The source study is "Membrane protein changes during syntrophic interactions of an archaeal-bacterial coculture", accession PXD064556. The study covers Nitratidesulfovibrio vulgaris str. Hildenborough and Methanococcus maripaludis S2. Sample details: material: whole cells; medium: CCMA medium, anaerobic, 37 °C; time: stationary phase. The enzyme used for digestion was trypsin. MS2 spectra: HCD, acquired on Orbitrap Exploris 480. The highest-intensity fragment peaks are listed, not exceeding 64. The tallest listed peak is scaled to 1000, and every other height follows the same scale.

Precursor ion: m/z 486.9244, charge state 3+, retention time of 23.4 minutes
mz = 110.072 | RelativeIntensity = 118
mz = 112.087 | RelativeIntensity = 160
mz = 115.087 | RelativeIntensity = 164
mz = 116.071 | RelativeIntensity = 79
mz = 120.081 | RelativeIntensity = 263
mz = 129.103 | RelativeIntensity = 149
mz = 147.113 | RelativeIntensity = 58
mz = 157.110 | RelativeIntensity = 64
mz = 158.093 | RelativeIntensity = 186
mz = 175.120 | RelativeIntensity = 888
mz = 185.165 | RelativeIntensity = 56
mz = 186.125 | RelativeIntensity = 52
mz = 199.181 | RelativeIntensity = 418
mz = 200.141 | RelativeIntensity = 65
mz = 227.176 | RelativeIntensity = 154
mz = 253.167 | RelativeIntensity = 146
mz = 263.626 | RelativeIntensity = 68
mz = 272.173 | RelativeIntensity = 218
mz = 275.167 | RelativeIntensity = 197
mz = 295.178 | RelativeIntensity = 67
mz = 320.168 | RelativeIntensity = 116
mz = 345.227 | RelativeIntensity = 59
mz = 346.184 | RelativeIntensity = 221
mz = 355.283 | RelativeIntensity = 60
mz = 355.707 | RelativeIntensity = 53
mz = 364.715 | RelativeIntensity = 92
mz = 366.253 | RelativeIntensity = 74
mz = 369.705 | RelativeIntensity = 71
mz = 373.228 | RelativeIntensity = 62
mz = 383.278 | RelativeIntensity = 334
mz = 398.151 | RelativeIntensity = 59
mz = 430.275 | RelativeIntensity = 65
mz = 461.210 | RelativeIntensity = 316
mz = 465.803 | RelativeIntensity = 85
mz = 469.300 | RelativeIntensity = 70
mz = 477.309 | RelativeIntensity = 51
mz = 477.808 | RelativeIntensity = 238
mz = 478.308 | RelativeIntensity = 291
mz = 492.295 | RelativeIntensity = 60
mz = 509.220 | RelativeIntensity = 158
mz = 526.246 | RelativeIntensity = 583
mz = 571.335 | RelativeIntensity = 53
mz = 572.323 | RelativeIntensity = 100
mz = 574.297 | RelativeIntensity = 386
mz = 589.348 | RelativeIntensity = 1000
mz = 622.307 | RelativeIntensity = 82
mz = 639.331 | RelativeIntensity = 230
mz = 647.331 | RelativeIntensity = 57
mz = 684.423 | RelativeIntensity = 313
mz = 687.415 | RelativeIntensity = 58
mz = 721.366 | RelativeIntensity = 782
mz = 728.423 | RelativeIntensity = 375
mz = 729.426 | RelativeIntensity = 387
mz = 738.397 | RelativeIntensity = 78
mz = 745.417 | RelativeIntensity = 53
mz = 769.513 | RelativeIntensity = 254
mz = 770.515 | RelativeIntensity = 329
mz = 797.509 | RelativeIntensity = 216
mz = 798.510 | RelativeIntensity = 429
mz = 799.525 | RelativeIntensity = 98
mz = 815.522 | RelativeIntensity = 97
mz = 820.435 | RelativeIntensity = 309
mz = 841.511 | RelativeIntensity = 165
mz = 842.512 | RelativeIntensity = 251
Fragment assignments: 175.12 = y1 +R; 346.18 = y3 +NG; 461.21 = y4 +D; 574.30 = y5 +L; 721.37 = y6 +F; 820.44 = y7 +V; 526.25 = b4; 263.63 = b4^2; 639.33 = b5 +I; 320.17 = b5^2; 738.40 = b6 +V; 369.71 = b6^2; 157.11 = y1-H2O; 158.09 = y1-NH3; 509.22 = b4-NH3; 622.31 = b5-NH3; 398.15 = internal-EMH; 110.07 = imm(H); 112.09 = imm(R-NH3); 120.08 = imm(F)
Peptide candidates:
1. KEMHIVFLDNGR 99%
Modifications: none | Formula: C64H103N19O18S | Intensity explained: 40% | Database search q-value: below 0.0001 | Neutral mass: 1457.751 Da
Apparently also in the isolation window: LLRPFGIR, 2+, precursor 486.31. Ions: 227.18 = b2; 345.23 = y3; 383.28 = b3; 492.30 = y4; 589.35 = y5; 684.42 = b6; 797.51 = b7